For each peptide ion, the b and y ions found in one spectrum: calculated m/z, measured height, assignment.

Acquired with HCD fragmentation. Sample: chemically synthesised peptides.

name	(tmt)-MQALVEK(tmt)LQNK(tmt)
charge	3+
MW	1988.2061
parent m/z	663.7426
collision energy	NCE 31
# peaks
361.211;0.33 [b1]
376.276;0.23 [y1]
489.269;0.26 [b2]
490.319;0.20 [y2]
544.863;0.74 [y5++]
560.306;0.32 [b3]
609.385;0.26 [y6++]
618.377;0.51 [y3]
629.883;0.59 [b7++]
658.919;0.37 [y7++]
673.390;0.27 [b4]
686.425;0.87 [b8++]
715.461;0.25 [y8++]
731.461;0.28 [y4]
750.455;0.49 [b9++]
750.979;1.00 [y9++]
772.459;0.27 [b5]
807.476;0.35 [b10++]
815.009;1.00 [y10++]
901.501;0.47 [b6]
END

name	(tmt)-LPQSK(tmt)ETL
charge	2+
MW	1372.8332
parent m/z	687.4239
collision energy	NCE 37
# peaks
343.254;0.93 [b1]
440.307;0.02 [b2]
506.831;0.04 [b5++]
516.300;0.18 [y7++]
568.366;0.05 [b3]
571.353;0.16 [b6++]
621.877;0.09 [b7++]
655.398;0.03 [b4]
719.450;0.05 [y4]
806.482;0.14 [y5]
934.541;0.06 [y6]
1031.593;1.00 [y7]
END

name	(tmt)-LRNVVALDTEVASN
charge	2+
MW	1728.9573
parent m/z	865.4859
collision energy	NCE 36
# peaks
133.061;0.12 [y1]
220.093;0.12 [y2]
291.130;0.03 [y3]
498.332;0.08 [b7++]
499.355;0.01 [b2]
555.845;0.61 [b8++]
606.369;0.24 [b9++]
613.398;0.01 [b3]
670.890;1.00 [b10++]
712.467;0.02 [b4]
720.425;0.24 [b11++]
755.943;0.12 [b12++]
799.459;0.03 [b13++]
811.535;0.04 [b5]
882.572;0.05 [b6]
995.656;0.03 [b7]
1110.683;0.09 [b8]
1211.731;0.02 [b9]
1340.774;0.08 [b10]
1439.842;0.01 [b11]
END

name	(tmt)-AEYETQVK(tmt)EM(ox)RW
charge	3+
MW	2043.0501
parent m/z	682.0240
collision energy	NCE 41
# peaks
205.097;0.06 [y1]
301.207;0.41 [b1]
361.198;0.15 [y2]
430.250;0.95 [b2]
508.234;0.06 [y3]
593.313;0.76 [b3]
704.398;0.54 [b8++]
722.356;1.00 [b4]
768.919;0.53 [b9++]
823.404;0.42 [b5]
842.437;0.04 [b10++]
951.462;0.54 [b6]
1050.531;0.35 [b7]
END

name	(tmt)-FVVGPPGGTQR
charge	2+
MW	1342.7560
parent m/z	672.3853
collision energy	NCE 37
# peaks
175.119;0.34 [y1]
303.178;0.07 [y2]
377.239;1.00 [b1]
404.225;0.02 [y3]
461.247;0.03 [y4]
476.307;0.95 [b2]
518.268;0.04 [y5]
575.375;0.50 [b3]
615.321;0.11 [y6]
632.397;0.87 [b4]
712.374;0.35 [y7]
729.450;0.05 [b5]
769.395;0.69 [y8]
868.464;0.58 [y9]
883.524;0.06 [b7]
940.545;0.07 [b8]
967.532;0.43 [y10]
1041.593;0.05 [b9]
END

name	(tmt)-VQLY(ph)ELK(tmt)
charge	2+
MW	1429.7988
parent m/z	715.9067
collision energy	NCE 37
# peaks
329.239;1.00 [b1]
376.276;0.75 [y1]
457.297;0.72 [b2]
487.762;0.01 [y5++]
489.360;0.38 [y2]
551.791;0.02 [y6++]
570.381;0.29 [b3]
618.402;0.21 [y3]
813.411;0.13 [b4]
861.432;0.17 [y4]
942.453;0.19 [b5]
974.516;0.18 [y5]
1055.538;0.12 [b6]
1102.575;0.02 [y6]
END

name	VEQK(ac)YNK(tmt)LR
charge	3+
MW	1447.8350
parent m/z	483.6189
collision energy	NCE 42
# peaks
175.119;1.00 [y1]
229.118;0.35 [b2]
288.203;0.17 [y2]
323.234;0.13 [y3++]
357.177;0.03 [b3]
380.256;0.46 [y4++]
461.787;0.99 [y5++]
546.840;0.72 [y6++]
610.869;0.79 [y7++]
675.391;0.69 [y8++]
759.504;0.09 [y4]
922.567;0.18 [y5]
1092.673;0.08 [y6]
END